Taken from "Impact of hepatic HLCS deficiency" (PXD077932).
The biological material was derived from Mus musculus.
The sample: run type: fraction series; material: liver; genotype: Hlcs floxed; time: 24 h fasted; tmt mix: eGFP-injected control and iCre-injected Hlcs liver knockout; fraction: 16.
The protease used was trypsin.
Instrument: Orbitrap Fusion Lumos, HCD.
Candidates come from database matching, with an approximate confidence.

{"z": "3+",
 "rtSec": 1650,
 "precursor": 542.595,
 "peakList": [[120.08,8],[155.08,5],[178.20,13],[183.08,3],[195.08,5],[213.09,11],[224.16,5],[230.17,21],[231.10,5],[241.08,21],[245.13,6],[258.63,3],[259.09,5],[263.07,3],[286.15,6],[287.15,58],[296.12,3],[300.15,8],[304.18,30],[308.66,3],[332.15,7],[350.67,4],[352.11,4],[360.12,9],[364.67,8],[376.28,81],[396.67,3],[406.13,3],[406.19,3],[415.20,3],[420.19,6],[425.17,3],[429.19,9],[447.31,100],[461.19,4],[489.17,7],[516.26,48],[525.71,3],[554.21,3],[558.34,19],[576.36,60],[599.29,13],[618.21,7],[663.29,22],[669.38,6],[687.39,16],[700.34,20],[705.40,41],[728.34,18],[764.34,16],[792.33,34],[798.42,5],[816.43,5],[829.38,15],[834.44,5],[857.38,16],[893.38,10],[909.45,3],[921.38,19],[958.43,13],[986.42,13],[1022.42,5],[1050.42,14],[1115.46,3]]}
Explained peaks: 447.31 [y2] | 376.28 [y1] | 576.36 [y3] | 287.15 [b2-NH3] | 516.26 [b4] | 705.40 [y4] | 792.33 [b6] | 304.18 [b2] | 663.29 [b5] | 230.17 [intact tag] | 241.08 [internal EE-H2O] | 558.34 [y3-H2O] | 921.38 [b7] | 728.34 [b6-CH4SO] | 687.39 [y4-H2O] | 857.38 [b7-CH4SO] | 764.34 [a6] | 1050.42 [b8] | 986.42 [b8-CH4SO] | 599.29 [b5-CH4SO] | 213.09 [internal PD] | 893.38 [a7] | 360.12 [internal PDM[Oxidation]] | 120.08 [immonium F] | 489.17 [internal PDM[Oxidation]E] | 332.15 [b5(2+)] | 618.21 [internal PDM[Oxidation]EE] | 834.44 [y5] | 259.09 [internal EE] | 816.43 [y5-H2O] | 231.10 [internal EE-CO] | 1022.42 [a8] | 224.16 [y2(2+)] | 461.19 [b7(2+)] | 263.07 [internal DM[Oxidation]] | 258.63 [b4(2+)] | 525.71 [b8(2+)] | 1115.46 [b9-CH4SO] | 406.13 [internal M[Oxidation]EE] | 396.67 [b6(2+)]
Possible peptides:
#1 FRPDM[Oxidation]EEEEAK[TMT6plex] (confident)
Chemical formula: C66[13C]4H109N16[15N]O25S
Monoisotopic mass: 1624.7606 Da
Backbone bonds with an ion: 8 of 10
Residues the ladder does not order: F1-R2, P3-D4